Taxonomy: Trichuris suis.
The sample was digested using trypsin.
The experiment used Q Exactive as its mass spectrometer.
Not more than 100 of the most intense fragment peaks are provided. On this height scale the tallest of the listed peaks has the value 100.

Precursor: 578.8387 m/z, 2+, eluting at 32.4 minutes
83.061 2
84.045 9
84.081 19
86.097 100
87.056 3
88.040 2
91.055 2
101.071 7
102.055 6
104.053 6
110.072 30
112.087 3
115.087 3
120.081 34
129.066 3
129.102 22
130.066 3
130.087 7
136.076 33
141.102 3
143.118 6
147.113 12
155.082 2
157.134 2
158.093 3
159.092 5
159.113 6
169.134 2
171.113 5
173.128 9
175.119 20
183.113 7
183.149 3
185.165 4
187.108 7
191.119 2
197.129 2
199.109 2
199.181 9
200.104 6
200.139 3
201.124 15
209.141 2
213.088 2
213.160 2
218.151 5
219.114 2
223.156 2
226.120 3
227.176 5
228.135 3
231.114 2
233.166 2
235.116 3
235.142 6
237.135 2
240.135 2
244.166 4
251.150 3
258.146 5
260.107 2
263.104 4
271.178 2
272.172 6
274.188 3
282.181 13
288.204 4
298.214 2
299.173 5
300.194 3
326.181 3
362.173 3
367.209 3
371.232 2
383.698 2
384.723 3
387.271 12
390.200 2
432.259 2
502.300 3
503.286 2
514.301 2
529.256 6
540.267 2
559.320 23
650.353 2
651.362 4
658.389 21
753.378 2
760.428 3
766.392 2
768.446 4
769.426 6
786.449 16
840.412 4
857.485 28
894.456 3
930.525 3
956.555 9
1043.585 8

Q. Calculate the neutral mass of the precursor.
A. Applying (m/z − 1.00728) × 2 yields 1155.663 Da.

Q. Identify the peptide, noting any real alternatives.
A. ISVAQVGDVLR (0.99)

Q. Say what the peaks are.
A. 175.119 = y1; 288.204 = y2; 387.271 = y3; 502.300 = y4; 559.320 = y5; 658.389 = y6; 786.449 = y7; 857.485 = y8; 956.555 = y9; 1043.585 = y10; 201.124 = b2; 300.194 = b3; 371.232 = b4; 158.093 = y1-NH3; 271.178 = y2-NH3; 769.426 = y7-NH3; 384.723 = y7-H2O++; 183.113 = b2-H2O; 282.181 = b3-H2O; 753.378 = b8-NH3; 173.128 = a2; 143.118 = VA-CO internal; 159.113 = SV-CO internal; 171.113 = VA internal; 185.165 = VL-CO internal; 187.108 = SV internal; 200.104 = AQ internal; 200.139 = QV-CO internal; 213.160 = VL internal; 228.135 = QV internal; 240.135 = SVA-H2O internal; 258.146 = SVA internal; 299.173 = VAQ internal; 84.045 = immonium Q-NH3; 86.097 = immonium L/I; 88.040 = immonium D; 101.071 = immonium Q; 112.087 = immonium R-NH3

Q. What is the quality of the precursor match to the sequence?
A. The calculated m/z is 578.8379, so the error is +1.4 ppm.